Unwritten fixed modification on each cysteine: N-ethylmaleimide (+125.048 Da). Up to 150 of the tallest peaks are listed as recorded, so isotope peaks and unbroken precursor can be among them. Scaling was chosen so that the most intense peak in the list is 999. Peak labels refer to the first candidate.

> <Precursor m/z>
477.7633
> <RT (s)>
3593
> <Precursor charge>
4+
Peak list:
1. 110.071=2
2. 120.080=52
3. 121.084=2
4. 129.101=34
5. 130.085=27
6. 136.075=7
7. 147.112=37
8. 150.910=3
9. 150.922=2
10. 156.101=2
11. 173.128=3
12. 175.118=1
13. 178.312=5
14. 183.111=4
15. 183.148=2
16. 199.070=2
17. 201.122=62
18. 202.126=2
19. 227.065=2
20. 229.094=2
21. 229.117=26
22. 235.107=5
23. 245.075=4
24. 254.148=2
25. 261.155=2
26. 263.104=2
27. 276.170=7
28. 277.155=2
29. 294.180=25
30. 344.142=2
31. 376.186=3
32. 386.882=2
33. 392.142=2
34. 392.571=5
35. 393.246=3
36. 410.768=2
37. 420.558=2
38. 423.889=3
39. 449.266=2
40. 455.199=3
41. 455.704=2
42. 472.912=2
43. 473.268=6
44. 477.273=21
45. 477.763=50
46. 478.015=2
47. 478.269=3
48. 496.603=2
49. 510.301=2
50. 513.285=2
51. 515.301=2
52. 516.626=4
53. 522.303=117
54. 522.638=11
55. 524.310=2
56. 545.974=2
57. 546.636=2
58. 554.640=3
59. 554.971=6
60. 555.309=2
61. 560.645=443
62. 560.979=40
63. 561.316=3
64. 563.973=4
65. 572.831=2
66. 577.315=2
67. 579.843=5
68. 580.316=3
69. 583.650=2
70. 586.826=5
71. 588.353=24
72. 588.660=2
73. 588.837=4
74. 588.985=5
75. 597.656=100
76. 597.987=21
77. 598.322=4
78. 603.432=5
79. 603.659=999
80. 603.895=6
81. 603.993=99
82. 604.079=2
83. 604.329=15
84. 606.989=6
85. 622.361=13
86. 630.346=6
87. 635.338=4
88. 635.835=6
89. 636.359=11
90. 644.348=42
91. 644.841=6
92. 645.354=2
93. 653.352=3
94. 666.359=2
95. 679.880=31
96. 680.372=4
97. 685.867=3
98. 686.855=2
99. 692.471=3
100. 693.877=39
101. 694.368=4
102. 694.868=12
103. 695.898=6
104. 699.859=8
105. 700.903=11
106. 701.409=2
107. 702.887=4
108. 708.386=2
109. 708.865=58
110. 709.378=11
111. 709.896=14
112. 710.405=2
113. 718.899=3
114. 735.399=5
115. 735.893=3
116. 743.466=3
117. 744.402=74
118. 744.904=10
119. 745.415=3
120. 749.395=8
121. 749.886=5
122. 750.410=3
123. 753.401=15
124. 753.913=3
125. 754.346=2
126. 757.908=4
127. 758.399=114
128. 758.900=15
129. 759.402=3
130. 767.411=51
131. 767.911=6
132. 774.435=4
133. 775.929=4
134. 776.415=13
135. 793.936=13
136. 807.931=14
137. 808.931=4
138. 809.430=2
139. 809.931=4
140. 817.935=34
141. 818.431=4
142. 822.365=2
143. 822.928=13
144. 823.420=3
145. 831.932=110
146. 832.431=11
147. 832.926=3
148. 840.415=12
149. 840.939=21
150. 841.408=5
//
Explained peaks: 120.080 is immonium F; 121.084 is immonium F M+1; 129.101 is y1-18; 130.085 is y1-17; 147.112 is y1; 201.122 is a2; 202.126 is a2 M+1; 227.065 is internal ED-18; 229.117 is b2; 235.107 is internal DF-28; 245.075 is internal ED; 261.155 is y4(2+); 263.104 is internal DF; 276.170 is y2-18; 277.155 is y2-17; 294.180 is y2; 344.142 is b3; 376.186 is internal DFL; 386.882 is b9(3+); 392.142 is internal EDF; 392.571 is y9(3+); 393.246 is y3; 477.763 is parent(4+); 478.015 is parent(4+) M+1; 478.269 is parent(4+) M+2; 510.301 is y8(2+); 522.303 is y12(3+); 522.638 is y12(3+) M+1; 560.645 is y13(3+); 560.979 is y13(3+) M+1; 561.316 is y13(3+) M+2; 579.843 is y9-17(2+); 588.353 is y9(2+); 603.659 is y14(3+); 603.993 is y14(3+) M+1; 604.329 is y14(3+) M+2; 622.361 is y5; 635.338 is b10-17(2+); 694.368 is b11(2+); 700.903 is y11-17(2+); 701.409 is y11-17(2+) M+1; 749.395 is b12-18(2+); 749.886 is b12-17(2+); 750.410 is y6; 758.399 is b12(2+); 758.900 is b12(2+) M+1; 759.402 is b12(2+) M+2; 774.435 is y12-17(2+); 807.931 is b13(2+)
Candidates, best first:
1. VEDFLERRLQTQVFK - 99%
Modifications: none | Formula: C86H138N24O25 | Calculated mass: 1907.0265 Da | Precursor error: -1.3 ppm | Explained intensity: 70% | Bonds covered: 11 of 14 | Observed mass: 1907.024 Da | Residues whose order the peaks leave open: F4-E6, R8-L9

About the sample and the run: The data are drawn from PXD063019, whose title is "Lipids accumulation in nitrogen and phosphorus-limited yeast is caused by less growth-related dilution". Organisms in this study: Yarrowia lipolytica and Rhodotorula toruloides. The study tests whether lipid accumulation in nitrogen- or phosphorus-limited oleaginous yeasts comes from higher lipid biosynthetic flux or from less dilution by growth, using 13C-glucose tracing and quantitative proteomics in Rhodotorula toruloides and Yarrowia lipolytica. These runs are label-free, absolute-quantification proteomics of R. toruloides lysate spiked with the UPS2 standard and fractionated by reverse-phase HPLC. Cryomilled cells lysed in SDS, reduced, NEM-alkylated, methanol-chloroform precipitated, UPS2 spiked, LysC/trypsin digested, medium-pH reverse-phase fractionated into 24 fractions; label-free DDA on nLC-1200 with Orbitrap Fusion Lumos, 90-min gradient. Sample details: strain: IFO0880; material: cells; method: label-free data-dependent acquisition, Orbitrap Fusion Lumos. Proteins were cut into peptides with trypsin. Fragmentation by HCD.